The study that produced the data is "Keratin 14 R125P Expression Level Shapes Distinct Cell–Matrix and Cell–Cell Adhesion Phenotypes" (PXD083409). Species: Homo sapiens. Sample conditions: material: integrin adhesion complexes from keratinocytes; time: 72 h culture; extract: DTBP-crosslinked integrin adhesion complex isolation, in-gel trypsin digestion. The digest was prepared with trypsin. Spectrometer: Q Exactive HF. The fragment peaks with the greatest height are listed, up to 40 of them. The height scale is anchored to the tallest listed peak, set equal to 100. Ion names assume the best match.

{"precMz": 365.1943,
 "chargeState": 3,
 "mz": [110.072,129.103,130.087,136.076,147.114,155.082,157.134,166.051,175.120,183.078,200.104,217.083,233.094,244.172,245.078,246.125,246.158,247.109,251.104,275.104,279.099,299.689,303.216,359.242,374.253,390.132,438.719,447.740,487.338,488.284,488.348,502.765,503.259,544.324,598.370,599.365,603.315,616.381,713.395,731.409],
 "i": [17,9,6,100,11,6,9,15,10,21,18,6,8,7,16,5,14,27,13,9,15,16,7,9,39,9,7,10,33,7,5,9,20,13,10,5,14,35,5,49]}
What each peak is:
129.103: y1-H2O
130.087: y1-NH3
136.076: Y immonium
147.114: y1
183.078: b2-NH3
200.104: b2
217.083: int DE-CO
244.172: y4++
245.078: int DE
251.104: int YD-CO
279.099: int YD
299.689: y5-H2O++
303.216: y2
374.253: y3
447.740: y7++
487.338: y4
502.765: y8-H2O++
503.259: y8-NH3++
598.370: y5-H2O
616.381: y5
713.395: y6-H2O
731.409: y6
Match: AQYDELARK
Confidence in the match: secure
Monoisotopic mass: 1092.5564 Da
Matched intensity: 71%
Backbone bonds with an ion: 7 of 8
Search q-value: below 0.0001
Protein match: Keratin, type I cytoskeletal 18 (KRT18, P05783)
Residues: 254-262
Taxon: Homo sapiens
Observed mass: 1092.561 Da